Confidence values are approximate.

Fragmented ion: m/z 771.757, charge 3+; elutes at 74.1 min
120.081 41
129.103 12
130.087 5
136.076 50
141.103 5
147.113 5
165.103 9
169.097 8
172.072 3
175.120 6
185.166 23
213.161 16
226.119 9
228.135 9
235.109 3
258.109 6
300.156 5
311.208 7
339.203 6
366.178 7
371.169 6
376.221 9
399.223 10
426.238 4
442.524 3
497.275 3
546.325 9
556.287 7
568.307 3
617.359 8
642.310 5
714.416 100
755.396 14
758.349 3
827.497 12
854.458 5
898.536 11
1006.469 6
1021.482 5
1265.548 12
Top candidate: VLADVEGAVINGNYAIPAGLSAAK (0.90)
Mods: none | Elemental formula: C103H169N27O33 | Calculated monoisotopic mass: 2312.2376 Da | Explained intensity: 74% | Cleavages seen: 11 of 23 | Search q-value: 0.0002 | Neutral mass: 2312.249 Da
Fragment annotation:
| m/z | ion |
|---|---|
| 714.42 | y8 |
| 136.08 | imm(Y) |
| 185.17 | a2 |
| 213.16 | b2 |
| 755.40 | b8 |
| 827.50 | y9 |
| 129.10 | y1-H2O |
| 898.54 | y10 |
| 399.22 | b4 |
| 546.33 | y6 |
| 376.22 | y4 |
| 226.12 | internal PAG |
| 228.14 | internal IN |
| 617.36 | y7 |
| 169.10 | internal PA |
| 258.11 | internal EGA |
| 339.20 | internal IPAG |
| 147.11 | y1 |
| 300.16 | internal LAD |
| 141.10 | internal PA-CO |
| 854.46 | b9 |
| 130.09 | y1-NH3 |
| 426.24 | internal PAGLS |
| 235.11 | internal YA |
| 172.07 | internal NG |
| 497.28 | internal PAGLSA |

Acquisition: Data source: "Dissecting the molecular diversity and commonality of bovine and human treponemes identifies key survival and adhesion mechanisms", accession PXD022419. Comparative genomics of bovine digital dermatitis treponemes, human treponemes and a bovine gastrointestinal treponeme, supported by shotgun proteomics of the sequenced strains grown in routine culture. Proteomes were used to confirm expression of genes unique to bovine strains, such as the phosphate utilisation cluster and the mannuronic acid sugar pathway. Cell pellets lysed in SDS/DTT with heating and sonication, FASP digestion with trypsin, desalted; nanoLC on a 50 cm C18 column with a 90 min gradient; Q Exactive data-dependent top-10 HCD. The sample: organism: Treponema sp. T19; material: cell pellet. Proteins were digested with trypsin. MS used: Q Exactive.